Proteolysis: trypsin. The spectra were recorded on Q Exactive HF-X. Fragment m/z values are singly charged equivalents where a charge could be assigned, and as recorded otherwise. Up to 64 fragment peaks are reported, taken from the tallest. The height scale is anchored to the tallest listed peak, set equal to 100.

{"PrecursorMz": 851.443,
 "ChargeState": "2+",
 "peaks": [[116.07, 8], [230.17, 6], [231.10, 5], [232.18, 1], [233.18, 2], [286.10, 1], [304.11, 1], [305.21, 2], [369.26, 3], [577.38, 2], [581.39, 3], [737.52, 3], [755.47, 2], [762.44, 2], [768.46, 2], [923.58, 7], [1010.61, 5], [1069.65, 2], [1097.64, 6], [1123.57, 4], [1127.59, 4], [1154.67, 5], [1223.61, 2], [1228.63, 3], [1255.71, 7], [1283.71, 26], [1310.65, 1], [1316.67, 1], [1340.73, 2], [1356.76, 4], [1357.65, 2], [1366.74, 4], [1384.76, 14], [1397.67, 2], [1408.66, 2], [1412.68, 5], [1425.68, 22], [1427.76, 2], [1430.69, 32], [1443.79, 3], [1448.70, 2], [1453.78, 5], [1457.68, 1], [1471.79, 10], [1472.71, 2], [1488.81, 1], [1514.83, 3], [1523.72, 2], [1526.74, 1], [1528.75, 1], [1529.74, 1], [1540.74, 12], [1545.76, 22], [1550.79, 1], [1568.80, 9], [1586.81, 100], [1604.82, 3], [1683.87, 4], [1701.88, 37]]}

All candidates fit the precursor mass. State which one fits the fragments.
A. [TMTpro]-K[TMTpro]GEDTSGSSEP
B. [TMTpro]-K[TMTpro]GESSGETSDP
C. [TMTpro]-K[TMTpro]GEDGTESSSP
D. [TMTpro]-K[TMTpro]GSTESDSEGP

Option B: [TMTpro]-K[TMTpro]GESSGETSDP.

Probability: 0.99
Explained peaks:
* 116.07 = y1
* 231.10 = y2
* 737.52 = b1
* 923.58 = b3
* 1010.61 = b4
* 1097.64 = b5
* 1154.67 = b6
* 1283.71 = b7
* 1384.76 = b8
* 1471.79 = b9
* 1586.81 = b10
* 1366.74 = b8-H2O
* 1453.78 = b9-H2O
* 1568.80 = b10-H2O
* 1069.65 = a5
* 1255.71 = a7
* 1356.76 = a8
* 1443.79 = a9
* 1701.88 = prec
* 286.10 = internal ESS-H2O
* 304.11 = internal ESS
* 305.21 = intact tag